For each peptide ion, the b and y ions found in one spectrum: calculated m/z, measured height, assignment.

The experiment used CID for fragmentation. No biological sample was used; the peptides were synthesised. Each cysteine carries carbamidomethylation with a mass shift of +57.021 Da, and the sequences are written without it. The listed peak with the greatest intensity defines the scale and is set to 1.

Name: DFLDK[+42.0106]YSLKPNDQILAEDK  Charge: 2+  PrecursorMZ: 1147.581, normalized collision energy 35
376.187 ... 0.040 = b(3)
391.182 ... 0.070 = y(3)
462.219 ... 0.260 = y(4)
491.214 ... 0.040 = b(4)
523.262 ... 0.030 = y(9)++
571.788 ... 0.010 = y(10)++
575.304 ... 0.340 = y(5)
576.800 ... 0.010 = b(9)++
625.327 ... 0.020 = b(10)++
635.836 ... 0.040 = y(11)++
661.319 ... 0.190 = b(5)
682.348 ... 0.030 = b(11)++
688.388 ... 0.180 = y(6)
692.378 ... 0.010 = y(12)++
735.894 ... 0.020 = y(13)++
739.862 ... 0.030 = b(12)++
803.891 ... 0.040 = b(13)++
816.446 ... 0.610 = y(7)
817.425 ... 0.110 = y(14)++
824.383 ... 0.240 = b(6)
860.433 ... 0.030 = b(14)++
902.478 ... 0.600 = y(15)++
911.415 ... 0.200 = b(7)
916.975 ... 0.040 = b(15)++
931.473 ... 0.120 = y(8)
952.494 ... 0.060 = b(16)++
959.991 ... 0.210 = y(16)++
1017.015 ... 0.350 = b(17)++
1024.499 ... 0.390 = b(8)
1045.516 ... 0.070 = y(9)
1074.528 ... 0.060 = b(18)++
1090.068 ... 0.920 = y(18)++
1152.594 ... 0.070 = b(9)
1249.646 ... 0.020 = b(10)
1270.664 ... 1.000 = y(11)
1363.689 ... 0.070 = b(11)
1383.748 ... 0.310 = y(12)
1470.780 ... 0.740 = y(13)
1478.716 ... 0.700 = b(12)
1606.775 ... 0.080 = b(13)
1633.843 ... 0.280 = y(14)
1719.859 ... 0.240 = b(14)
1803.949 ... 0.020 = y(15)
1832.943 ... 0.240 = b(15)
1903.980 ... 0.130 = b(16)
1918.976 ... 0.030 = y(16)

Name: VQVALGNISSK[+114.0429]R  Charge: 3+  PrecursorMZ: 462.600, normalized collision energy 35
175.119 ... 0.020 = y(1)
228.134 ... 0.290 = b(2)
296.164 ... 0.080 = y(4)++
327.203 ... 0.080 = b(3)
352.706 ... 0.050 = y(5)++
398.240 ... 0.110 = b(4)
409.728 ... 0.020 = y(6)++
417.257 ... 0.040 = y(2)
438.238 ... 0.090 = y(7)++
494.780 ... 0.080 = y(8)++
504.289 ... 0.130 = y(3)
511.324 ... 0.040 = b(5)
530.299 ... 0.290 = y(9)++
568.345 ... 0.050 = b(6)
579.833 ... 1.000 = y(10)++
591.321 ... 0.450 = y(4)
643.862 ... 0.050 = y(11)++
682.388 ... 0.190 = b(7)
704.405 ... 0.030 = y(5)
795.472 ... 0.030 = b(8)
875.469 ... 0.020 = y(7)

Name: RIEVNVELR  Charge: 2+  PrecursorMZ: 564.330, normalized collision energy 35
175.119 ... 0.080 = y(1)
270.192 ... 0.030 = b(2)
288.203 ... 0.820 = y(2)
399.235 ... 0.110 = b(3)
498.303 ... 0.030 = b(4)
516.314 ... 0.020 = y(4)
612.346 ... 0.060 = b(5)
630.357 ... 0.020 = y(5)
711.415 ... 0.090 = b(6)
729.425 ... 0.130 = y(6)
840.457 ... 1.000 = b(7)
858.468 ... 0.070 = y(7)
953.541 ... 0.120 = b(8)
971.552 ... 0.100 = y(8)

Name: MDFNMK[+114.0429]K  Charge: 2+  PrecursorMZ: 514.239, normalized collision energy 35
147.113 ... 0.020 = y(1)
247.075 ... 0.420 = b(2)
389.251 ... 0.360 = y(2)
391.205 ... 0.300 = y(5)++
394.143 ... 0.150 = b(3)
441.186 ... 0.020 = b(6)++
448.718 ... 0.200 = y(6)++
508.186 ... 0.040 = b(4)
520.291 ... 0.150 = y(3)
634.334 ... 0.450 = y(4)
639.227 ... 0.070 = b(5)
781.403 ... 1.000 = y(5)
881.364 ... 0.180 = b(6)
896.429 ... 0.390 = y(6)

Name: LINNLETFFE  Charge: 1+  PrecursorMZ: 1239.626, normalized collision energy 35
455.261 ... 0.068 = b(4)
568.345 ... 0.096 = b(5)
672.288 ... 0.027 = y(5)
697.388 ... 0.151 = b(6)
785.372 ... 0.041 = y(6)
798.436 ... 0.274 = b(7)
899.415 ... 0.096 = y(7)
945.504 ... 0.904 = b(8)
1013.457 ... 0.055 = y(8)
1092.572 ... 1.000 = b(9)
1126.542 ... 0.027 = y(9)

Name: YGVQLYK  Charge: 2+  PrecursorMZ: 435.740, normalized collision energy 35
147.113 ... 0.160 = y(1)
221.092 ... 0.470 = b(2)
276.163 ... 0.020 = y(4)++
310.176 ... 0.360 = y(2)
320.160 ... 0.180 = b(3)
325.697 ... 0.090 = y(5)++
354.208 ... 0.010 = y(6)++
423.260 ... 0.260 = y(3)
448.219 ... 0.070 = b(4)
551.319 ... 0.700 = y(4)
561.303 ... 0.170 = b(5)
650.387 ... 0.740 = y(5)
707.409 ... 1.000 = y(6)
724.366 ... 0.300 = b(6)

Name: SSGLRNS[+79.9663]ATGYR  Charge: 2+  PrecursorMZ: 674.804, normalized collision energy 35
338.182 ... 0.120 = y(2)
345.177 ... 0.040 = b(4)
395.204 ... 0.300 = y(3)
424.669 ... 0.030 = y(7)++
496.251 ... 0.370 = y(4)
501.278 ... 0.190 = b(5)
502.719 ... 0.130 = y(8)++
506.216 ... 0.020 = b(10)++
559.261 ... 0.050 = y(9)++
567.289 ... 1.000 = y(5)
587.748 ... 0.470 = b(11)++
615.321 ... 0.130 = b(6)
631.288 ... 0.090 = y(11)++
734.287 ... 0.080 = y(6)
782.319 ... 0.090 = b(7)
848.330 ... 0.080 = y(7)
853.356 ... 0.040 = b(8)
954.404 ... 0.040 = b(9)
1004.431 ... 0.030 = y(8)
1011.426 ... 0.070 = b(10)
1174.536 ... 0.140 = y(10)

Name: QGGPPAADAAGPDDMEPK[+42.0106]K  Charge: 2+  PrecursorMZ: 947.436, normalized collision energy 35
317.218 ... 0.030 = y(2)
414.271 ... 0.460 = y(3)
508.251 ... 0.020 = b(6)
543.314 ... 0.060 = y(4)
579.289 ... 0.030 = b(7)
674.354 ... 0.120 = y(5)
693.814 ... 0.010 = y(13)++
694.315 ... 0.100 = b(8)
765.353 ... 0.030 = b(9)
789.381 ... 0.100 = y(6)
826.385 ... 0.470 = y(16)++
836.390 ... 0.130 = b(10)
854.896 ... 0.230 = y(17)++
874.383 ... 0.020 = b(18)++
883.407 ... 0.250 = y(18)++
893.411 ... 0.070 = b(11)
904.408 ... 0.010 = y(7)
1001.461 ... 0.350 = y(8)
1058.482 ... 1.000 = y(9)
1105.491 ... 0.040 = b(13)
1129.519 ... 0.420 = y(10)
1200.557 ... 0.390 = y(11)
1220.518 ... 0.050 = b(14)
1315.583 ... 0.350 = y(12)
1351.558 ... 0.020 = b(15)
1386.621 ... 0.250 = y(13)
1457.658 ... 0.040 = y(14)
1480.601 ... 0.150 = b(16)
1554.710 ... 0.030 = y(15)
1747.759 ... 0.030 = b(18)

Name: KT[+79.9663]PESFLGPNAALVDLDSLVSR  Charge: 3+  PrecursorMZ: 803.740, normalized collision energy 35
262.151 ... 0.100 = y(2)
310.116 ... 0.030 = b(2)
361.219 ... 0.180 = y(3)
452.740 ... 0.010 = y(8)++
470.712 ... 0.010 = b(8)++
474.303 ... 0.090 = y(4)
502.275 ... 0.050 = y(9)++
536.212 ... 0.040 = b(4)
558.817 ... 0.040 = y(10)++
561.336 ... 0.260 = y(5)
576.260 ... 0.030 = b(10)++
594.335 ... 0.020 = y(11)++
611.779 ... 0.110 = b(11)++
623.244 ... 0.100 = b(5)
629.854 ... 0.030 = y(12)++
647.297 ... 0.240 = b(12)++
676.362 ... 0.570 = y(6)
686.875 ... 0.020 = y(13)++
703.839 ... 0.520 = b(13)++
735.402 ... 0.170 = y(14)++
753.374 ... 0.320 = b(14)++
763.912 ... 0.110 = y(15)++
770.312 ... 0.070 = b(6)
789.446 ... 0.280 = y(7)
810.887 ... 0.060 = b(15)++
820.454 ... 0.020 = y(16)++
867.429 ... 0.090 = b(16)++
883.396 ... 0.190 = b(7)
893.989 ... 0.020 = y(17)++
904.473 ... 1.000 = y(8)
924.943 ... 0.100 = b(17)++
937.505 ... 0.030 = y(18)++
940.418 ... 0.070 = b(8)
968.459 ... 0.100 = b(18)++
1002.026 ... 0.020 = y(19)++
1003.542 ... 0.710 = y(9)
1025.001 ... 0.150 = b(19)++
1050.552 ... 0.050 = y(20)++
1074.535 ... 0.200 = b(20)++
1116.626 ... 0.250 = y(10)
1118.051 ... 0.150 = b(21)++
1151.513 ... 0.020 = b(10)
1187.663 ... 0.070 = y(11)
1222.550 ... 0.030 = b(11)
1258.700 ... 0.010 = y(12)
1293.588 ... 0.050 = b(12)
1406.672 ... 0.030 = b(13)